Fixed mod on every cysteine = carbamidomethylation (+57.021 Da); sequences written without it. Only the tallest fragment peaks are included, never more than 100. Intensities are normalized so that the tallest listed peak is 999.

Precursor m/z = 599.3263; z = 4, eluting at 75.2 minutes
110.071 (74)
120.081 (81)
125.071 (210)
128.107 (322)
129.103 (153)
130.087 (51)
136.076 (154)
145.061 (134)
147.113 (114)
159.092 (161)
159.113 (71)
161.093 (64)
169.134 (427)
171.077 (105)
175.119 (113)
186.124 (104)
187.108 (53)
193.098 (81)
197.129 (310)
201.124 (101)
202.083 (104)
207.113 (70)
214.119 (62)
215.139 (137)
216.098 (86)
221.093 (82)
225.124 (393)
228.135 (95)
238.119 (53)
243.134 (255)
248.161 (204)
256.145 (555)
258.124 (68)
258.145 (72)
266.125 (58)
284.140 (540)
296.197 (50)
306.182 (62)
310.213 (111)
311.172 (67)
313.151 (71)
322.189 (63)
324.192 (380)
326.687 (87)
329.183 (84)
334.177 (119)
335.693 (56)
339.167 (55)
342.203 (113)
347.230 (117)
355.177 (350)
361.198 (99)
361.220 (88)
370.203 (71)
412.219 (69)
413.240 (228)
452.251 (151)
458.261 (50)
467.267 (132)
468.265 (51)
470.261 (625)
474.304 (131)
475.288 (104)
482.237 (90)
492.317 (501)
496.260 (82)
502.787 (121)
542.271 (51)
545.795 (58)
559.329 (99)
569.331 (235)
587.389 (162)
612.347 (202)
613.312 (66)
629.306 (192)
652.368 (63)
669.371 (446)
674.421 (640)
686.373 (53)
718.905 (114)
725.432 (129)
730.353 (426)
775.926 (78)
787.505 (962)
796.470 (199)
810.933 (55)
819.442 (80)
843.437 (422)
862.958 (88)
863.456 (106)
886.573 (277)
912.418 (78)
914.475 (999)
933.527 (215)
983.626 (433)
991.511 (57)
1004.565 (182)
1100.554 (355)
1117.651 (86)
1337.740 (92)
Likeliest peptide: [+42.0106]-ISVAGVTSSNVGYLAHAIHQVTK - 99%
Modified residues: acetylation on the N-terminus
Formula: C106H172N30O33
Precursor mass error: +2.4 ppm
Protein: Aspartate aminotransferase, mitochondrial (GOT2, P00505)
Residues: 408-430
Organism: Homo sapiens
Neutral mass: 2393.276 Da
Matched peaks: y1 (147.11), y2 (248.16), y3 (347.23), y4 (475.29), y5 (612.35), y6 (725.43), y7 (796.47), y8 (933.53), y8²⁺ (467.27), y9 (1004.57), y9²⁺ (502.79), y10 (1117.65), y10²⁺ (559.33), y12 (1337.74), y12²⁺ (669.37), y13²⁺ (718.91), y14²⁺ (775.93), y15²⁺ (819.44), y16²⁺ (862.96), b2 (243.13), b3 (342.20), b4 (413.24), b5 (470.26), b6 (569.33), y1-H2O (129.10), y1-NH3 (130.09), y4-NH3 (458.26), y15-NH3²⁺ (810.93), b2-H2O (225.12), b3-H2O (324.19), b5-H2O (452.25), b7-H2O (652.37), a1 (128.11), a2 (215.14), internal-VAG (228.14), internal-SVA (258.15), internal-QVT-H2O (311.17), internal-LAH (322.19), internal-QVT (329.18), internal-GYL (334.18), imm. H (110.07), imm. Y (136.08), y16²⁺ M+1 (863.46)

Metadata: The origin of the sample is Homo sapiens. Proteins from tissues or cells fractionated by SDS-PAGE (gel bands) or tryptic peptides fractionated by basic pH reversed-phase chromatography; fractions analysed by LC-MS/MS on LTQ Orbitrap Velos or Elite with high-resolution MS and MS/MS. Recorded for this sample: clinical group: histologically normal; time: adult; material: retina; extract: SDS-PAGE gel protein fractionation; method: gel fractionation, LTQ Orbitrap Elite; fraction: 15. Protease for the digest: trypsin. Spectra were acquired by HCD fragmentation.